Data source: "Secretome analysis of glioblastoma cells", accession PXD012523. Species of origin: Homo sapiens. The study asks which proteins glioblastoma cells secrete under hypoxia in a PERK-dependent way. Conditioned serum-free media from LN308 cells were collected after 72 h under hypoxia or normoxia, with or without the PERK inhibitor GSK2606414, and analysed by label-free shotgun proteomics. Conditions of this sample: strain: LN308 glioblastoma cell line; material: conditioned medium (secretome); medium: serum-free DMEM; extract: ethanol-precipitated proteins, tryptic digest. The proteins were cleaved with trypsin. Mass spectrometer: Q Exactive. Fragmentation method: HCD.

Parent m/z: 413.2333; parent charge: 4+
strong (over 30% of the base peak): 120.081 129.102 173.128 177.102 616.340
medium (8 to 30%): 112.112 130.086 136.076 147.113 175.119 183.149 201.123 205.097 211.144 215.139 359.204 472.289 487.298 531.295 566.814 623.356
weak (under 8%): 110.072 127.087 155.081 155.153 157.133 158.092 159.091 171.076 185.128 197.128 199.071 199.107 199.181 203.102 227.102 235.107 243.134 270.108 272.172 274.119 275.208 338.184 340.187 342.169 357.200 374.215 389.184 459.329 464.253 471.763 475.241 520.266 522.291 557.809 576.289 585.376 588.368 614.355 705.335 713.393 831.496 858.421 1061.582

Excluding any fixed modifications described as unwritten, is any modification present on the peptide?
No, none.

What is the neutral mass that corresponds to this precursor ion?
By the relation M = (m/z − 1.00728) × 4, M is 1648.904 Da.

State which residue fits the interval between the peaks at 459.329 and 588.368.
The gap equals 129.039 and corresponds to glutamate (E), which has a residue mass of 129.043.

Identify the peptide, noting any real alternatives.
GFSLLATEDKEALKK
ID confidence: confident
Close rivals: none close

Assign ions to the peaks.
- y1, 147.113
- y2, 275.208
- y4, 459.329
- y5, 588.368
- y7, 831.496
- y9, 1061.582
- y9^2, 531.295
- y10^2, 566.814
- y11^2, 623.356
- b2, 205.097
- y1-H2O, 129.102
- y1-NH3, 130.086
- y8-H2O^2, 471.763
- y9-H2O^2, 522.291
- y10-H2O^2, 557.809
- y11-H2O^2, 614.355
- b3-H2O, 274.119
- a2, 177.102
- LA-CO internal, 157.133
- SL-CO internal, 173.128
- LA internal, 185.128
- SL internal, 201.123
- FS internal, 235.107
- imm(F), 120.081